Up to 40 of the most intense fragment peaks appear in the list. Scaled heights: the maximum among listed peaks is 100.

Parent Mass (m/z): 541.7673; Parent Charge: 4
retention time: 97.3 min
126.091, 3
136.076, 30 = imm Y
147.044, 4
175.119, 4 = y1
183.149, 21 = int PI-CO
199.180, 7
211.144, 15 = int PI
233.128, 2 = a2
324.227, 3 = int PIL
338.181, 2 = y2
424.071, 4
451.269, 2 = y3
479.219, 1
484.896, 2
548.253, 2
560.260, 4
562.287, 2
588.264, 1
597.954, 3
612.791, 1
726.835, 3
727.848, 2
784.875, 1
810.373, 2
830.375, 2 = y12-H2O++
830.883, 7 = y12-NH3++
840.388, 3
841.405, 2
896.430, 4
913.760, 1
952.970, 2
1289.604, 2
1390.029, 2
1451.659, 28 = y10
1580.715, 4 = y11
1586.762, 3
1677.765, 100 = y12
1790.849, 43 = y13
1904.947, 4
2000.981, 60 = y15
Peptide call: YPILPEY(+79.97)LQC(+57.02)VKELYR - probable, 85%
Modifications: phosphorylation on Y7 and carbamidomethylation on C10 | Molecular formula: C98H151N22O29PS | Calculated mass: 2163.0476 Da | Error: -3.4 ppm | Explained intensity: 83% | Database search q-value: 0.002

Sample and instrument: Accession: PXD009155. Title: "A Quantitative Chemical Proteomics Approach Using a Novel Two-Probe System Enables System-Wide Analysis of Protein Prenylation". Species in the dataset: Homo sapiens and Mus musculus. Cells labelled with YnF/YnGG; lysates clicked to AzRB capture reagent, NeutrAvidin enrichment, on-bead reduction, alkylation and trypsin digestion, stage-tip cleanup; whole proteome by chloroform-methanol precipitation and in-solution digestion; LC-MS/MS on Q Exactive. The peptides come from proteins digested with trypsin. The mass spectrometer was Q Exactive.